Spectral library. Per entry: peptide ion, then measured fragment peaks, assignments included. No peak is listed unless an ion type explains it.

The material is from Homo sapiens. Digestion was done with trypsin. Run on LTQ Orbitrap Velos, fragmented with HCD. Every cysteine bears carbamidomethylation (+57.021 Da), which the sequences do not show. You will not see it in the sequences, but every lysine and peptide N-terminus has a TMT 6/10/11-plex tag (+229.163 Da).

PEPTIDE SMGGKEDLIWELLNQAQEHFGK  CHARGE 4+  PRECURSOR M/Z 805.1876
101.071|13.6 = immonium Q
102.055|7.2 = immonium E
104.053|5.0 = immonium M
110.071|64.1 = immonium H
120.081|10.1 = immonium F
159.092|24.7 = immonium W
230.170|53.6 = intact tag
243.109|10.6 = int. NQ
257.140|4.6 = int. HF-CO
285.135|5.1 = int. HF
316.129|13.3 = int. WE
317.202|11.3 = b1
359.216|4.2 = y4++
376.276|31.4 = y1
429.213|5.4 = int. IWE
433.297|65.7 = y2
562.358|4.4 = y3-H2O
580.365|64.3 = y3
582.310|100.0 = b7++
638.852|65.4 = b8++
695.394|83.9 = b9++
717.424|26.7 = y4
788.433|29.6 = b10++
843.947|6.4 = b11-H2O++
846.466|8.9 = y5
852.954|56.9 = b11++
909.496|22.0 = b12++
974.521|7.0 = y6
1045.564|5.2 = y7
1163.610|9.4 = b7
1276.691|5.8 = b8
Reliability: high, 99%

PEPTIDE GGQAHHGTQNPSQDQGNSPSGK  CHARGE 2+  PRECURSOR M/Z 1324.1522
110.071|17.8 = immonium H
195.088|9.2 = int. HG
230.170|81.9 = intact tag
275.125|10.5 = int. HH
296.135|5.1 = int. HGT
344.213|14.1 = b2
376.275|22.0 = y1
428.178|9.9 = int. PSQD
433.297|29.3 = y2
444.277|24.8 = a3
472.272|65.8 = b3
515.314|39.4 = a4
520.329|11.5 = y3
543.309|95.4 = b4
617.382|78.1 = y4
652.373|73.1 = a5
680.368|100.0 = b5
704.414|31.0 = y5
789.432|36.3 = a6
817.426|46.1 = b6
818.455|13.1 = y6
874.447|21.0 = b7
875.478|14.9 = y7
947.499|7.6 = a8
975.495|6.3 = b8
985.527|5.8 = y8-H2O
986.509|14.3 = y8-NH3
1003.536|16.7 = y8
1075.559|6.7 = a9
1103.554|8.6 = b9
1118.565|8.8 = y9
1189.603|6.5 = a10
1199.590|6.4 = b10-H2O
1217.596|28.0 = b10
1413.676|5.5 = y12-NH3
1430.705|16.1 = y12
Reliability: high, 99%

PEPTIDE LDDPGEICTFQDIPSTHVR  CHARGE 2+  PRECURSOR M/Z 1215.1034
110.071|17.1 = immonium H
120.081|3.7 = immonium F
155.082|3.2 = int. PG
175.119|19.9 = y1
209.140|5.7 = int. HV-CO
230.170|62.3 = intact tag
237.135|6.6 = int. HV
239.114|5.8 = int. TH
274.187|5.7 = y2
284.124|13.4 = int. PGE
315.259|17.2 = a1
343.254|14.4 = b1
391.161|4.2 = int. FQD
394.220|11.3 = y3-NH3
397.208|6.5 = int. PGEI
411.246|7.7 = y3
423.199|14.6 = int. PSTH
458.281|46.3 = b2
492.209|3.2 = int. TFQD
495.266|3.4 = y4-NH3
512.295|3.1 = y4
522.267|11.6 = int. PSTHV
555.298|3.9 = b3-H2O
573.308|100.0 = b3
679.352|14.9 = y6-NH3
696.379|26.6 = y6
727.382|7.1 = b5
791.452|5.8 = y7-H2O
792.434|7.7 = y7-NH3
809.463|56.7 = y7
828.430|10.0 = a6
856.425|19.0 = b6
907.462|3.9 = y8-NH3
924.489|4.5 = y8
969.508|6.0 = b7
1129.539|4.0 = b8
1199.618|4.0 = y10
1300.662|3.7 = y11
1460.692|3.8 = y12
1573.778|3.3 = y13
1620.735|4.2 = b12
1812.864|3.1 = b14-H2O
1813.871|3.9 = b14-H2O M+1
1839.878|5.7 = y16-NH3
1856.895|20.0 = y16
Reliability: high, 99%